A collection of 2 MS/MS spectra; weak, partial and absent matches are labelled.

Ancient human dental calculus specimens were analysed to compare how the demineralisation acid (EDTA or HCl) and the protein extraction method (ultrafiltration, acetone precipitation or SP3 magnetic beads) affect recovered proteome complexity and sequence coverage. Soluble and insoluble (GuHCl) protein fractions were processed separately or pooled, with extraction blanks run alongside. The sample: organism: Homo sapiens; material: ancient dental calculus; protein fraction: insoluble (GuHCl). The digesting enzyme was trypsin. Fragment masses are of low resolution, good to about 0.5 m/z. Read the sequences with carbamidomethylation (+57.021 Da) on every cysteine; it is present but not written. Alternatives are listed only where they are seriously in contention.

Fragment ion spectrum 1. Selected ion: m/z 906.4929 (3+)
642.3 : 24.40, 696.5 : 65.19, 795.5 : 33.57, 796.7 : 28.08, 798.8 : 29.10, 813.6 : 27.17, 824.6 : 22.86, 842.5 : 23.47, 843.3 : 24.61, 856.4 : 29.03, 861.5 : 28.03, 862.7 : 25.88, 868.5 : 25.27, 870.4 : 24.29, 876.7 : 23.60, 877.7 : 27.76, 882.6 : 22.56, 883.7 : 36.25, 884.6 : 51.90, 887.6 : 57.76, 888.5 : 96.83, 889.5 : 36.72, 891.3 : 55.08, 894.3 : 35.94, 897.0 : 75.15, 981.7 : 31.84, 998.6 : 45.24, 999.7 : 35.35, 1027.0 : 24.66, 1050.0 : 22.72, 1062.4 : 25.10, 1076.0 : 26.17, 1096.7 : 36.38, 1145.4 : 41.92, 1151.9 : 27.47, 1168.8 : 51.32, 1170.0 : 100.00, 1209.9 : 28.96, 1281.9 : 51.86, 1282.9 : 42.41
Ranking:
  YLVDQLHQAGIGVILDWVPAHFPK at M+1 - 0.90
Interpreted peaks:
696.5 y(6)
795.5 y(7) +V
981.7 y(8) +W
1096.7 y(9) +D
1050.0 y(19)++
868.5 b(16)++

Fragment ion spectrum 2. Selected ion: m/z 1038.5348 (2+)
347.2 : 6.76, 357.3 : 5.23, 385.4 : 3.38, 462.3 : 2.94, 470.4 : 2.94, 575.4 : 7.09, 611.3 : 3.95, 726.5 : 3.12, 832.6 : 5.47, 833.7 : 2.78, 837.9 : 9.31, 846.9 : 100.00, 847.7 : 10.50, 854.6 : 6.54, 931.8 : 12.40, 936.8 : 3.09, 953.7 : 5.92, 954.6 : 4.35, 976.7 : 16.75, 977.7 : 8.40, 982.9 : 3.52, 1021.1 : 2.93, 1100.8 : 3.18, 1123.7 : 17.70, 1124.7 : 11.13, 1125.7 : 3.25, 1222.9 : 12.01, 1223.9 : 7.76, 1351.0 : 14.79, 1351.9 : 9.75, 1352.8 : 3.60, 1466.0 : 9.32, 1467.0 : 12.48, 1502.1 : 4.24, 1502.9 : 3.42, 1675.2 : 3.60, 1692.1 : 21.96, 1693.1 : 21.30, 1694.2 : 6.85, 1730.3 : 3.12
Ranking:
  ITGLPDN(deam)QIFGSGTVLDTAR - 0.60
  ITGLPDNQ(deam)IFGSGTVLDTAR - 0.30
These differ only in where the modification sits.
Interpreted peaks for the first candidate:
347.2 y(3) +TAR
462.3 y(4) +D
575.4 y(5) +L
832.6 y(8) +GTV
976.7 y(10) +GS
1123.7 y(11) +F
1692.1 y(16)
846.9 y(16)++
931.8 y(18)++ +GL
385.4 b(4)
953.7 b(9)
1100.8 b(10) +F
1502.1 b(15)
837.9 y(16)-H2O++
936.8 b(9)-NH3
357.3 a(4)
833.7 y(8) isotope
954.6 b(9) isotope
977.7 y(10) isotope
1124.7 y(11) isotope
1502.9 b(15) isotope
1693.1 y(16) isotope